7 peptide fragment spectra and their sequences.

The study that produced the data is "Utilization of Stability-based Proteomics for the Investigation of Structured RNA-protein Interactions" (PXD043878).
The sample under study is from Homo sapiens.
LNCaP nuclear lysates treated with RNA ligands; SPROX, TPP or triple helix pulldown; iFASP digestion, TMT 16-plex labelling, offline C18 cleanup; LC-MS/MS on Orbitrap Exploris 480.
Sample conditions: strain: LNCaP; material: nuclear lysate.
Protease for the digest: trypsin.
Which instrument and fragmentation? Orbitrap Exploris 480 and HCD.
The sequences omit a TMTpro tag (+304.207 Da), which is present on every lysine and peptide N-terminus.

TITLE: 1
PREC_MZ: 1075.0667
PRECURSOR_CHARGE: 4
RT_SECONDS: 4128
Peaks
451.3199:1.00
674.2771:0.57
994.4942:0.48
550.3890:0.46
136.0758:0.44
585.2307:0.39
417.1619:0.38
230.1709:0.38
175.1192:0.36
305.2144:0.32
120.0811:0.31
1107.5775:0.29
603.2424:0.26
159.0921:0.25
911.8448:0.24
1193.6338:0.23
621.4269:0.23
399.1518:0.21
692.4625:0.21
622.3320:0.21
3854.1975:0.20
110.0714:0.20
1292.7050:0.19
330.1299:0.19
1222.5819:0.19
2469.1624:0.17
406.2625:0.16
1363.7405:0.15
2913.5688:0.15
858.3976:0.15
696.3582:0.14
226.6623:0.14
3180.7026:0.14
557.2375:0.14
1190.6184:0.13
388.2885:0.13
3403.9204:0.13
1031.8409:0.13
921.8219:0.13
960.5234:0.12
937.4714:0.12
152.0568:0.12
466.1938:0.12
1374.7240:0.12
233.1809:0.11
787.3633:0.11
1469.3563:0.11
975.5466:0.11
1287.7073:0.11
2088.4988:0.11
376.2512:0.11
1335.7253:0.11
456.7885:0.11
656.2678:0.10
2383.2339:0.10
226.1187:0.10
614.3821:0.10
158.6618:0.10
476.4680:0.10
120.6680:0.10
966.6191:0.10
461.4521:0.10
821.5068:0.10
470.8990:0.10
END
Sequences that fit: {"TFGQKPVKFQLEDDGEFYM[Oxidation]IGSEVGNYLR as its M+1 isotope": "very likely, 85%", "anything else": "long shot, 15%"}
Modified residues: oxidation on M19 | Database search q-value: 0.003 | Protein's organism: Homo sapiens
Peak identities:
* 120.0811 = Imm-F
* 136.0758 = Imm-Y
* 175.1192 = y(1)
* 305.2144 = tag ion
* 406.2625 = b(1)
* 622.3320 = y(5)
* 937.4714 = y(8)
* 960.5234 = b(17)^3
* 994.4942 = y(9)
* 1107.5775 = y(10)
* 1190.6184 = y(11)-CH4SO
* 1374.7240 = b(28)^3

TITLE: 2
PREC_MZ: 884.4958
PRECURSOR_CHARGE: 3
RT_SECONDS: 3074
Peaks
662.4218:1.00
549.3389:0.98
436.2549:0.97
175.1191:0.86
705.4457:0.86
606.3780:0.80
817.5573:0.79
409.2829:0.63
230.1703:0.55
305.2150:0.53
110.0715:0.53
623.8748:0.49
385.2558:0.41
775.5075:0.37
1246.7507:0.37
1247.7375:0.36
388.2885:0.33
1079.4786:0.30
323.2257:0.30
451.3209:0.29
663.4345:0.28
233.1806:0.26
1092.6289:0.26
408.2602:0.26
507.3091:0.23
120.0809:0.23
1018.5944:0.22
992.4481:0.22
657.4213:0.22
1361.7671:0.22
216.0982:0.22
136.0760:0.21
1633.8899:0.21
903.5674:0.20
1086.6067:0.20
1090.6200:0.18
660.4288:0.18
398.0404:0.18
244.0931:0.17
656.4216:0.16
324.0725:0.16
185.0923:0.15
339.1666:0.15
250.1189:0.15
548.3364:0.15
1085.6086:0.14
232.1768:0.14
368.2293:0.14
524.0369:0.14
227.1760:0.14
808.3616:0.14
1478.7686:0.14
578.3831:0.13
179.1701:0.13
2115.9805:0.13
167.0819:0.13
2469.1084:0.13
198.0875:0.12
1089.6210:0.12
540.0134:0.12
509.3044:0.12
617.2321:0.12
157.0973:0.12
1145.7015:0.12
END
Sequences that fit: {"MILIQDGSQN[Deamidated]TNVDKPLR": "near certain, 99%"}
Modified residues: deamidation on N10 | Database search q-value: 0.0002 | Protein's organism: Homo sapiens
Peak identities:
* 175.1191 = y(1)
* 198.0875 = internal SQ-H2O
* 216.0982 = internal SQ
* 227.1760 = internal IL
* 244.0931 = internal QD
* 305.2150 = tag ion
* 368.2293 = y(3)-NH3
* 385.2558 = y(3)
* 408.2602 = a(1)
* 409.2829 = y(4)^2
* 436.2549 = b(1)
* 548.3364 = internal DK
* 549.3389 = b(2)
* 623.8748 = y(8)^2
* 662.4218 = b(3)
* 775.5075 = b(4)
* 817.5573 = y(4)
* 903.5674 = b(5)
* 1018.5944 = b(6)
* 1145.7015 = y(7)
* 1246.7507 = y(8)
* 1361.7671 = y(9)
* 1633.8899 = y(12)

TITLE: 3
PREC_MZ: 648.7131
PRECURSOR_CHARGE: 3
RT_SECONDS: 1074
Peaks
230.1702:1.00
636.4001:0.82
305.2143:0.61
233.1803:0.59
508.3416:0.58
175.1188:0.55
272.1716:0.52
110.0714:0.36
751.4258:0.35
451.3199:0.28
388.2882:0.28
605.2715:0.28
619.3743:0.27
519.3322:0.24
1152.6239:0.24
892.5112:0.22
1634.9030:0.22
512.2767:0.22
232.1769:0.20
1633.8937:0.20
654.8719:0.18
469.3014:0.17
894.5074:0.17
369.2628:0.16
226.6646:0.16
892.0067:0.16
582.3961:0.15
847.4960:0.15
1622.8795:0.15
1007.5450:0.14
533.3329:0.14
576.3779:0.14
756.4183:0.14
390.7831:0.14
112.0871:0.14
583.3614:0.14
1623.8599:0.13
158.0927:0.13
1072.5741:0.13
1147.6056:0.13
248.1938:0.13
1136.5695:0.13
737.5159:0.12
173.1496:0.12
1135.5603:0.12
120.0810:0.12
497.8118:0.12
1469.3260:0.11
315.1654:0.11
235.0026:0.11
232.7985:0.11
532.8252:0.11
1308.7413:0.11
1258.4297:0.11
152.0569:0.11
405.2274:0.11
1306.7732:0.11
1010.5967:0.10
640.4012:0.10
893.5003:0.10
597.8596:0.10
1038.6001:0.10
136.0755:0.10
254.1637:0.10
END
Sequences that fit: {"KAEGAQN[Deamidated]QGK": "near certain, 99%"}
Modified residues: deamidation on N7 | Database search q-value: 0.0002 | Protein's organism: Homo sapiens
Peak identities:
* 305.2143 = tag ion
* 369.2628 = b(1)^2
* 451.3199 = y(1)
* 469.3014 = b(3)^2
* 497.8118 = b(4)^2
* 508.3416 = y(2)
* 533.3329 = b(5)^2
* 619.3743 = y(3)-NH3
* 636.4001 = y(3)
* 654.8719 = b(7)^2
* 737.5159 = b(1)
* 751.4258 = y(4)
* 1007.5450 = y(7)
* 1308.7413 = b(7)

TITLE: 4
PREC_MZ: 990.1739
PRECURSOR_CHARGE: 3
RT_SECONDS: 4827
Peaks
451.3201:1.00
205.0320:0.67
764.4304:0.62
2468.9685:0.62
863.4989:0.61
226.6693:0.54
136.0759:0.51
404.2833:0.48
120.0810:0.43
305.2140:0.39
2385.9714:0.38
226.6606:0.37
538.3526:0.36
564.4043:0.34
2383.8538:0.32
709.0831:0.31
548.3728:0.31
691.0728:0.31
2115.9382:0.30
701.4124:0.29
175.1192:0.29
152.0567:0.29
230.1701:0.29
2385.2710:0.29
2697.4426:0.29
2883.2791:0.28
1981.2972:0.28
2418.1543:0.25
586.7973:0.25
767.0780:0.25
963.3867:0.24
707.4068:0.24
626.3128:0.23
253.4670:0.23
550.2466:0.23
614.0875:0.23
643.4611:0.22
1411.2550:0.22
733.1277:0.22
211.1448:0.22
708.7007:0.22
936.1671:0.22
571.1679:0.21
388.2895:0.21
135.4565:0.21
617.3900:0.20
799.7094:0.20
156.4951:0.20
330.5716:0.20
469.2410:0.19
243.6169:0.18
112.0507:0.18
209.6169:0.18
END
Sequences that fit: {"VSCLGVTDDGMAVATGSWDSFLK as its M+1 isotope": "very likely, 90%"}
Modified residues: only the fixed ones | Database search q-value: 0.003
Peak identities:
* 120.0810 = Imm-F
* 305.2140 = tag ion
* 404.2833 = b(1)
* 451.3201 = y(1)
* 564.4043 = y(2)
* 707.4068 = b(4)
* 764.4304 = b(5)
* 863.4989 = b(6)

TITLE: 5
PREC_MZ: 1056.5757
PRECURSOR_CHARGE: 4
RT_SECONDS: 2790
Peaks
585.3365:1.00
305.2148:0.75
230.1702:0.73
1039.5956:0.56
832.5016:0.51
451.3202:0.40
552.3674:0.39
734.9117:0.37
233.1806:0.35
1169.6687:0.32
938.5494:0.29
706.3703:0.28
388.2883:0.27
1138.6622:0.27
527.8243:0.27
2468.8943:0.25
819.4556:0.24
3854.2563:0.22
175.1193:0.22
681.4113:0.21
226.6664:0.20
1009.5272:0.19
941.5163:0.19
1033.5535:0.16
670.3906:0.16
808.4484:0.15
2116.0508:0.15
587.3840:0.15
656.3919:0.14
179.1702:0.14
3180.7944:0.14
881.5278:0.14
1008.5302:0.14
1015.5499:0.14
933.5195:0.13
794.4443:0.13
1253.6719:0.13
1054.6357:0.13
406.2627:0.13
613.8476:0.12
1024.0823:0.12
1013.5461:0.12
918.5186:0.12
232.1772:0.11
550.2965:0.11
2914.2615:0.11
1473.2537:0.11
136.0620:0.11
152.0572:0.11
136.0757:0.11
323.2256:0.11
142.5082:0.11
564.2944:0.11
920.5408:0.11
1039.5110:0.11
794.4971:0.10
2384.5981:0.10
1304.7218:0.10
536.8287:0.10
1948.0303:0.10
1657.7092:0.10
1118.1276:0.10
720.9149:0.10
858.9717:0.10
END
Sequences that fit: {"TKSEN[Deamidated]GLEFTSSGSANTETTKVTGSLETK as its M+1 isotope": "very likely, 90%"}
Modified residues: deamidation on N5 | Protein's organism: Homo sapiens
Peak identities:
* 305.2148 = tag ion
* 406.2627 = b(1)
* 451.3202 = y(1)
* 527.8243 = b(4)^2
* 552.3674 = y(2)
* 585.3365 = b(5)^2
* 613.8476 = b(6)^2
* 670.3906 = b(7)^2
* 681.4113 = y(3)
* 734.9117 = b(8)^2
* 794.4971 = y(4)
* 808.4484 = b(9)^2
* 858.9717 = b(10)^2
* 881.5278 = y(5)
* 920.5408 = y(6)-H2O
* 938.5494 = y(6)
* 1039.5956 = y(7)
* 1054.6357 = b(4)
* 1138.6622 = y(8)
* 1169.6687 = b(5)
* 1253.6719 = y(19)^2
* 1948.0303 = b(13)

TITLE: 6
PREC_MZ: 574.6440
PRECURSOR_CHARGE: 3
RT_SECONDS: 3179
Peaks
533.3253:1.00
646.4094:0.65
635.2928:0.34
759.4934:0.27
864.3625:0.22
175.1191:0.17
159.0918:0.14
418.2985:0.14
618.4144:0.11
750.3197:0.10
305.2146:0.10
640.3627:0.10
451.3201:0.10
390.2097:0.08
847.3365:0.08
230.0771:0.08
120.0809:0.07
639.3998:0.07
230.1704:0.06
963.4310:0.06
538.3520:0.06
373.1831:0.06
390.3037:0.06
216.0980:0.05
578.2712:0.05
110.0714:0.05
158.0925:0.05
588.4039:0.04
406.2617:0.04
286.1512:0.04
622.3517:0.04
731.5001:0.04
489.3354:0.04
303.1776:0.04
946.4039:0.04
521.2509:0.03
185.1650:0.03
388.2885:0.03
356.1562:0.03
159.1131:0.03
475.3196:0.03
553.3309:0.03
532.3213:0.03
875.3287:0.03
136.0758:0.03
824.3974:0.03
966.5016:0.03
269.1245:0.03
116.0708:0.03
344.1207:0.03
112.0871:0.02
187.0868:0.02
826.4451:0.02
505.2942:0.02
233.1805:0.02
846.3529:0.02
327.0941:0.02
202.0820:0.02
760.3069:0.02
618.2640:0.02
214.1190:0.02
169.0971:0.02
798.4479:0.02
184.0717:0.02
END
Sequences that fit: {"IDILVNN[Deamidated]GGMSQR": "near certain, 99%"}
Modified residues: deamidation on N7 | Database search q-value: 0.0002 | Protein's organism: Homo sapiens
Peak identities:
* 112.0871 = Imm-R-NH3
* 158.0925 = y(1)-NH3
* 175.1191 = y(1)
* 202.0820 = internal NN[Deamidated]-CO
* 214.1190 = internal VN
* 216.0980 = internal SQ
* 230.0771 = internal NN[Deamidated]
* 286.1512 = y(2)-NH3
* 303.1776 = y(2)
* 305.2146 = tag ion
* 344.1207 = internal NN[Deamidated]GG
* 373.1831 = y(3)-NH3
* 390.2097 = y(3)
* 390.3037 = a(1)
* 418.2985 = b(1)
* 521.2509 = y(4)
* 533.3253 = b(2)
* 578.2712 = y(5)
* 618.2640 = y(6)-NH3
* 618.4144 = a(3)
* 635.2928 = y(6)
* 646.4094 = b(3)
* 731.5001 = a(4)
* 750.3197 = y(7)
* 759.4934 = b(4)
* 846.3529 = y(8)-H2O
* 847.3365 = y(8)-NH3
* 864.3625 = y(8)
* 946.4039 = y(9)-NH3
* 963.4310 = y(9)

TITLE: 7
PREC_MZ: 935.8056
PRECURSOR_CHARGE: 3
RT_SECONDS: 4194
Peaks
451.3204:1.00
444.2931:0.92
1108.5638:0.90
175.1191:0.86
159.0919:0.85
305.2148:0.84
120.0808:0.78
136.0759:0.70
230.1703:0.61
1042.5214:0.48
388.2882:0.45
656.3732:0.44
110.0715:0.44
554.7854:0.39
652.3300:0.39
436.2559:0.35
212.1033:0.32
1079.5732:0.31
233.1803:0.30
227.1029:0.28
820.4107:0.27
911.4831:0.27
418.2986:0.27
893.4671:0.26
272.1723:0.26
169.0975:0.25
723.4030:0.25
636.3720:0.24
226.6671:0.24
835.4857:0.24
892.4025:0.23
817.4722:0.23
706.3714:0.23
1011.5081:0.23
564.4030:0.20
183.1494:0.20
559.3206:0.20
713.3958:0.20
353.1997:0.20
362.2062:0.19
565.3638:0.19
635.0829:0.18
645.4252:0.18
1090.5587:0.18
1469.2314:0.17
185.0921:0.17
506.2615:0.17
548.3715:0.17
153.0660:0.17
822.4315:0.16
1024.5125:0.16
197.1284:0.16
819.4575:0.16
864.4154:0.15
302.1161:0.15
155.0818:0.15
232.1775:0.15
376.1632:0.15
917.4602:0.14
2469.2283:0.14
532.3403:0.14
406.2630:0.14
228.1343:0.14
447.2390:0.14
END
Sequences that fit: {"M[Oxidation]LSASTMLVQWEPPEEPN[Deamidated]GLVR": "very likely, 90%"}
Modified residues: oxidation on M1 and deamidation on N18 | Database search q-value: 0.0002 | Protein's organism: Homo sapiens
Peak identities:
* 159.0919 = Imm-W
* 175.1191 = y(1)
* 305.2148 = tag ion
* 444.2931 = y(4)
* 506.2615 = y(9)^2
* 554.7854 = y(10)^2
* 559.3206 = y(5)
* 656.3732 = y(6)
* 723.4030 = b(4)
* 893.4671 = b(6)-H2O
* 911.4831 = b(6)
* 1011.5081 = y(9)
* 1024.5125 = b(7)-H2O
* 1042.5214 = b(7)
* 1090.5587 = y(10)-H2O
* 1108.5638 = y(10)